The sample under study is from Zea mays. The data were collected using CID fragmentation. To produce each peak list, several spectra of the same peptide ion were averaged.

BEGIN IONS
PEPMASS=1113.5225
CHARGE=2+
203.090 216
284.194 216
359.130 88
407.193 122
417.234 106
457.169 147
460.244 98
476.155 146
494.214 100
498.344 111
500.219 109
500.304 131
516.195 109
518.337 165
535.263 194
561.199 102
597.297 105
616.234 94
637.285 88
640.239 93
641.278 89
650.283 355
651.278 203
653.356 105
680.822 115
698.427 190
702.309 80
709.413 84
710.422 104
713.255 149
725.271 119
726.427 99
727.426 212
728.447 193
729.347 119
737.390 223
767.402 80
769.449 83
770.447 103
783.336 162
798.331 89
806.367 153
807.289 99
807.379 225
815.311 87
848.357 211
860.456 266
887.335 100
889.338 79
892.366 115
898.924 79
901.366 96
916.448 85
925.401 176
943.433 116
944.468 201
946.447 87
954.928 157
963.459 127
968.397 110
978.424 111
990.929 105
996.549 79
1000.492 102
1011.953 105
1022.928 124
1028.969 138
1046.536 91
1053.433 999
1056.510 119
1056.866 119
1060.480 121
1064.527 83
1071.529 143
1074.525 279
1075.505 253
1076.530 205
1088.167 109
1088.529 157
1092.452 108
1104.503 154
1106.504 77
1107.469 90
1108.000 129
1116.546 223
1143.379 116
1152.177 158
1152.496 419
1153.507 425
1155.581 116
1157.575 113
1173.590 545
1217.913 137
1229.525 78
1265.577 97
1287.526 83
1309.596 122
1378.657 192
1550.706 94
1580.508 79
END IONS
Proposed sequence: GLTTSTDGDLLVSC(+57.02)GVDC(+57.02)TVR, probability 0.90
Modified residues: carbamidomethylation on C14 and carbamidomethylation on C18 | Elemental formula: C89H152N26O36S2 | Monoisotopic mass: 2225.0304 Da | Share of listed intensity explained: 33% | Backbone bonds with an ion: 9 of 20 | Order taken from the database: G1-S5, T6-D7, G8-D9, S13-C14, G15-V16, C18-R21
Fragment annotation: 1053.433 = y9; 1173.590 = b12; 1153.507 = y10 13C; 1152.496 = y10; 650.283 = y5; 1074.525 = b11; 848.357 = b9; 651.278 = y5 13C; 535.263 = y4; 1378.657 = y12; 1104.503 = parent-H2O(2+); 806.367 = y7; 1056.510 = b11-H2O; 943.433 = b10-H2O; 1155.581 = b12-H2O; 680.822 = y12-H2O(2+); 460.244 = b5; 1265.577 = y11; 1550.706 = y14; 1046.536 = a11